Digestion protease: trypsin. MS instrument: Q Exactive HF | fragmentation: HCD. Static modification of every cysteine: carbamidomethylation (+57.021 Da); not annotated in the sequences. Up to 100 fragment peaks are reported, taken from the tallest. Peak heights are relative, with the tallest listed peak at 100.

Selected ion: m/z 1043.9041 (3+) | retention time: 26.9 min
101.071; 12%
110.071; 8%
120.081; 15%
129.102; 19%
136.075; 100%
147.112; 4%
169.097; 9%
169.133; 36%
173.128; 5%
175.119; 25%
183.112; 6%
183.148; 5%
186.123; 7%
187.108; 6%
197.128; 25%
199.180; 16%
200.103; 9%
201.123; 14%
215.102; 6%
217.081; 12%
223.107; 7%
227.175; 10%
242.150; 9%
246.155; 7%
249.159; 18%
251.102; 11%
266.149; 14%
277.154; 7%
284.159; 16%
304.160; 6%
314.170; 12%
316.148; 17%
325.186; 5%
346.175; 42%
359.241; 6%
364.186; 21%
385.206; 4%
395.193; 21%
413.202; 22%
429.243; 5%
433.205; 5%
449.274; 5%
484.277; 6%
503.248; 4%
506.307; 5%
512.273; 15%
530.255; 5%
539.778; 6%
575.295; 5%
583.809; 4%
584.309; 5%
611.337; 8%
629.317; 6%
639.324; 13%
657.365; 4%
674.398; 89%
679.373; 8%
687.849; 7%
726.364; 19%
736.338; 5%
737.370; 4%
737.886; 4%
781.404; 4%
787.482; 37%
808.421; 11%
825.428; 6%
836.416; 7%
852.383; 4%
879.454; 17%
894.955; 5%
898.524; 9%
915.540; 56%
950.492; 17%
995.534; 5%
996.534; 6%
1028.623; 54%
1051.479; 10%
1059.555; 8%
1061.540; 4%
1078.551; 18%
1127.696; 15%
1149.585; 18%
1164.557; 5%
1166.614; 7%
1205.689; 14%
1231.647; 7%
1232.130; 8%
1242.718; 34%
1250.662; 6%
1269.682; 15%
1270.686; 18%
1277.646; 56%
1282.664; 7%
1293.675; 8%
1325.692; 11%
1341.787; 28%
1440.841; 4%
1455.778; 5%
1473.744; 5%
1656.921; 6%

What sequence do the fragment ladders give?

The precursor sits at m/z 1043.9041 with charge 3+, so the neutral mass is 3128.690 Da.

y series, C-terminal residue first, counted from water plus a proton (19.018):
y1 175.119: +156.101 = R
y2 246.155: +71.036 = A
y3 359.241: +113.086 = L/I
y4 506.307: +147.066 = F
y6 674.398: +168.091 = perhaps A + P (order unknown)
y7 787.482: +113.084 = L/I
y8 915.540: +128.058 = Q
y9 1028.623: +113.083 = L/I
y10 1127.696: +99.073 = V
y11 1242.718: +115.022 = D
y12 1341.787: +99.069 = V
y13 1440.841: +99.054 = V
y15 1656.921: +216.080 = perhaps D + T, or E + S (order unknown)
Delta mass, final y ion to intact peptide (MH+): 1472.78 = an open gap

b fragments, read from the N-terminus, starting with one proton (1.007):
b2 227.175: +226.168 = maybe L/I + L/I
b? 679.373: +452.198 = an open gap
b? 808.421: +129.048 = E
b? 879.454: +71.033 = A
b? 950.492: +71.038 = A
b? 1078.551: +128.059 = Q
b? 1149.585: +71.034 = A
b? 1277.646: +128.061 = Q

Across the two ladders, b 1277.646 to the complement of y 1656.921: 196.14 = perhaps P + V (order unknown)

What the steps support is <gap 226.168><gap 452.198>EAAQAQ<gap 196.14><gap 216.080>VVDVLQL<gap 168.091>FLAR; they leave the rest open. I and L are not distinguished.

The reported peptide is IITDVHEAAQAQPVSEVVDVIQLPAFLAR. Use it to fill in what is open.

II weighs 226.168, for the gap of 226.168.
TDVH weighs 452.202, for the gap of 452.198.
PV weighs 196.121, for the gap of 196.14.
SE weighs 216.075, for the gap of 216.080.
PA weighs 168.090, for the gap of 168.091.
Total: 3128.687 Da calculated, 3128.690 Da from the precursor.

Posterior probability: 0.99
Assigned peaks:
101.071 → Q immonium
110.071 → H immonium
120.081 → F immonium
169.097 → int. PA
169.133 → int. PV-28
175.119 → y1
187.108 → int. VS
197.128 → int. PV
199.180 → a2
200.103 → int. AQ
215.102 → int. DV
217.081 → int. TD
227.175 → b2
242.150 → int. IQ
246.155 → y2
266.149 → int. PVS-18
284.159 → int. PVS
314.170 → int. VVD
316.148 → int. TDV
325.186 → int. QPV
359.241 → y3
413.202 → int. PVSE
506.307 → y4
512.273 → int. PVSEV
539.778 → b10^2+
575.295 → b11^2+
611.337 → int. PVSEVV
639.324 → b12^2+
657.365 → y6-17
674.398 → y6
679.373 → b6
687.849 → b13^2+
787.482 → y7
808.421 → b7
836.416 → b16-18^2+
879.454 → b8
894.955 → b17^2+
915.540 → y8
950.492 → b9
1028.623 → y9
1078.551 → b10
1127.696 → y10
1149.585 → b11
1242.718 → y11
1277.646 → b12
1341.787 → y12
1440.841 → y13
1656.921 → y15